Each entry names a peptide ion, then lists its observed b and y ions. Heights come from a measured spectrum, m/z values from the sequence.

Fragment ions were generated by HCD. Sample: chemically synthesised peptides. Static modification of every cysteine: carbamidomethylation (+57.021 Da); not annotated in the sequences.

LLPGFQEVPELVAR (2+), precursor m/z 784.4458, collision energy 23
175.119, 1 "y(1)"; 227.175, 2 "b(2)"; 246.156, 1 "y(2)"; 345.224, 1 "y(3)"; 381.250, 1 "b(4)"; 528.318, 1 "b(5)"; 594.325, 1 "y(10) 2+"; 656.377, 1 "b(6)"; 671.362, 54 "y(12) 2+"; 684.404, 4 "y(6)"
727.904, 1 "y(13) 2+"; 783.472, 1 "y(7)"; 785.419, 100 "b(7)"; 884.488, 1 "b(8)"; 912.515, 1 "y(8)"; 1040.573, 1 "y(9)"; 1244.663, 1 "y(11)"; 1341.716, 1 "y(12)"

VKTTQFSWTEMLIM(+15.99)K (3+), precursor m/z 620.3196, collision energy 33
147.113, 31 "y(1)"; 228.171, 30 "b(2)"; 260.662, 3 "y(4) 2+"; 294.148, 100 "y(2)"; 329.218, 7 "b(3)"; 396.716, 3 "b(7) 2+"; 407.232, 79 "y(3)"; 520.316, 55 "y(4)"; 558.325, 23 "b(5)"; 651.357, 74 "y(5)"
705.393, 20 "b(6)"; 780.399, 63 "y(6)"; 792.425, 31 "b(7)"; 856.923, 5 "b(14) 2+"; 881.447, 57 "y(7)"; 978.504, 13 "b(8)"; 1067.526, 10 "y(8)"; 1079.552, 4 "b(9)"; 1154.558, 7 "y(9)"; 1208.595, 5 "b(10)"

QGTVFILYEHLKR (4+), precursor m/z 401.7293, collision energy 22
175.119, 4 "y(1)"; 186.087, 1 "b(2)"; 277.182, 4 "y(4) 2+"; 282.492, 1 "y(6) 3+"; 287.135, 2 "b(3)"; 303.214, 1 "y(2)"; 320.187, 7 "y(7) 3+"; 341.703, 5 "y(5) 2+"; 357.882, 2 "y(8) 3+"; 386.203, 9 "b(4)"
406.905, 1 "y(9) 3+"; 416.298, 2 "y(3)"; 423.235, 48 "y(6) 2+"; 479.777, 100 "y(7) 2+"; 533.272, 15 "b(5)"; 536.319, 29 "y(8) 2+"; 553.357, 6 "y(4)"; 609.853, 4 "y(9) 2+"; 646.356, 4 "b(6)"; 682.399, 6 "y(5)"
759.440, 1 "b(7)"; 845.463, 4 "y(6)"; 958.547, 1 "y(7)"

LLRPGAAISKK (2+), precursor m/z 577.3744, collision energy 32
147.113, 100 "y(1)"; 227.175, 4 "b(2)"; 275.208, 27 "y(2)"; 340.216, 4 "b(7) 2+"; 362.240, 32 "y(3)"; 383.277, 31 "b(3)"; 396.758, 3 "b(8) 2+"; 440.274, 7 "b(9) 2+"; 464.290, 4 "y(9) 2+"; 475.324, 4 "y(4)"
504.322, 6 "b(10) 2+"; 520.832, 2 "y(10) 2+"; 537.351, 2 "b(5)"; 608.388, 10 "b(6)"; 617.398, 1 "y(6)"; 679.425, 48 "b(7)"; 771.472, 26 "y(8)"; 792.509, 85 "b(8)"; 879.541, 70 "b(9)"; 927.573, 2 "y(9)"
1007.636, 66 "b(10)"

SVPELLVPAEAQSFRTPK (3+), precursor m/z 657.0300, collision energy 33
147.113, 2 "y(1)"; 187.108, 6 "b(2)"; 244.166, 8 "y(2)"; 345.213, 1 "y(3)"; 368.211, 1 "y(6) 2+"; 432.240, 1 "y(7) 2+"; 467.759, 4 "y(8) 2+"; 501.314, 2 "y(4)"; 532.280, 3 "y(9) 2+"; 567.799, 3 "y(10) 2+"
616.325, 100 "y(11) 2+"; 648.383, 3 "y(5)"; 665.859, 30 "y(12) 2+"; 722.401, 15 "y(13) 2+"; 735.415, 11 "y(6)"; 778.943, 25 "y(14) 2+"; 843.465, 11 "y(15) 2+"; 863.462, 8 "b(16) 2+"; 863.473, 8 "y(7)"; 891.991, 6 "y(16) 2+"
934.510, 8 "y(8)"; 1063.553, 4 "y(9)"; 1134.590, 4 "y(10)"; 1231.643, 42 "y(11)"; 1330.711, 4 "y(12)"; 1443.795, 1 "y(13)"

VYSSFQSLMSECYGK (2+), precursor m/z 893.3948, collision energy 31
147.113, 10 "y(1)"; 204.134, 28 "y(2)"; 263.139, 50 "b(2)"; 350.171, 15 "b(3)"; 367.198, 24 "y(3)"; 527.228, 50 "y(4)"; 656.271, 23 "y(5)"; 712.330, 4 "b(6)"; 743.303, 71 "y(6)"; 874.343, 72 "y(7)"
987.427, 36 "y(8)"; 1074.459, 100 "y(9)"; 1202.518, 37 "y(10)"; 1349.586, 26 "y(11)"; 1436.618, 15 "y(12)"; 1523.651, 38 "y(13)"